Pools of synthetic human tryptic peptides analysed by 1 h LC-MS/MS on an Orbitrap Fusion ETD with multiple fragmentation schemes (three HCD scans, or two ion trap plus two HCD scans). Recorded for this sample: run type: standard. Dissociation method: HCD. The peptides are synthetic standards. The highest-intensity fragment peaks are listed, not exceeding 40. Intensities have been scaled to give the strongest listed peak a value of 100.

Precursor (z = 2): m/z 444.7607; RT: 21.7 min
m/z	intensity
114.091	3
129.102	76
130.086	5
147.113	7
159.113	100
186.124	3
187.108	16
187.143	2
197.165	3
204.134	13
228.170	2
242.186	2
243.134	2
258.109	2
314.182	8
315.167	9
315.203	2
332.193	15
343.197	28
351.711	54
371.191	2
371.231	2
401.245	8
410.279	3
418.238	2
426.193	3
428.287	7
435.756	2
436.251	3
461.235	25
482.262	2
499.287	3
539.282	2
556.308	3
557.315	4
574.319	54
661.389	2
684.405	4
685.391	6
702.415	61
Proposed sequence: SVKIEQGK
Match probability: 0.99
Modifications: none; Calculated mass: 887.5076 Da; Share of listed intensity explained: 96%; Neutral mass: 887.507 Da; Order taken from the database: none
Interpreted peaks:
y1-H2O	129.102
y1-NH3	130.086
y1	147.113
a2	159.113
y2-H2O	186.124
b2	187.108
y2	204.134
VK internal	228.170
KI internal	242.186
IE internal	243.134
EQ internal	258.109
y3-H2O	314.182
y3-NH3	315.167
b3	315.203
y3	332.193
b6^2	343.197
y6^2	351.711
IEQ internal	371.191
KIE internal	371.231
y7^2	401.245
b4-H2O	410.279
b4	428.287
prec-H2O^2	435.756
prec-NH3^2	436.251
y4	461.235
KIEQ internal	499.287
y5-H2O	556.308
y5	574.319
y6-H2O	684.405
b6	685.391
y6	702.415